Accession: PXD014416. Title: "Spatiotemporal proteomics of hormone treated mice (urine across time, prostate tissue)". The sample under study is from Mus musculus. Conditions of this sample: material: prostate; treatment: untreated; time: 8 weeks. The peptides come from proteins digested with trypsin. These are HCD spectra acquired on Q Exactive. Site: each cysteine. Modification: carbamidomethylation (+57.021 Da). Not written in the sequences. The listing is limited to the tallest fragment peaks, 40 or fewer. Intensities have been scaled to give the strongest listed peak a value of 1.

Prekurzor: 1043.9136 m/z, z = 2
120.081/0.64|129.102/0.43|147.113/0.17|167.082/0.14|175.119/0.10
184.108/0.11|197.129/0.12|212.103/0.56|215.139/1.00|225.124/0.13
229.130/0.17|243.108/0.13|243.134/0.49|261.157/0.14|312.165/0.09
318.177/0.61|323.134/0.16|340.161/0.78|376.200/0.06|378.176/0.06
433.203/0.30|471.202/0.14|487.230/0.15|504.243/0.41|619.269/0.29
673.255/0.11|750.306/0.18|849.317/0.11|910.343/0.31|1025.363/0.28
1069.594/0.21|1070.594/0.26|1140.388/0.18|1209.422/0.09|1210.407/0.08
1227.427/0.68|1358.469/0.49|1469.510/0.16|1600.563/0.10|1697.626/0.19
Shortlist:
1. EIFPNQMSDDCMDADGNK [0.99]
Calculated mass: 2085.8078 Da | Mass error: +2.3 ppm | Explained intensity: 86% | Organism: Mus musculus | Neutral mass: 2085.813 Da | Residues the ladder does not order: E1-I2, N5-Q6
What each peak is: imm F (120.08), y1-H2O (129.10), y1 (147.11), int. PN-CO (184.11), int. PN (212.10), a2 (215.14), b2-H2O (225.12), int. NQ (243.11), b2 (243.13), y2 (261.16), y3 (318.18), int. PNQ (340.16), y4 (433.20), int. PNQM (471.20), int. FPNQ (487.23), y5 (504.24), y6 (619.27), y7 (750.31), y15^2 (849.32), y8 (910.34), y9 (1025.36), y10 (1140.39), y11-H2O (1209.42), y11-NH3 (1210.41), y11 (1227.43), y12 (1358.47), y13-NH3 (1469.51), y14 (1600.56), y15 (1697.63)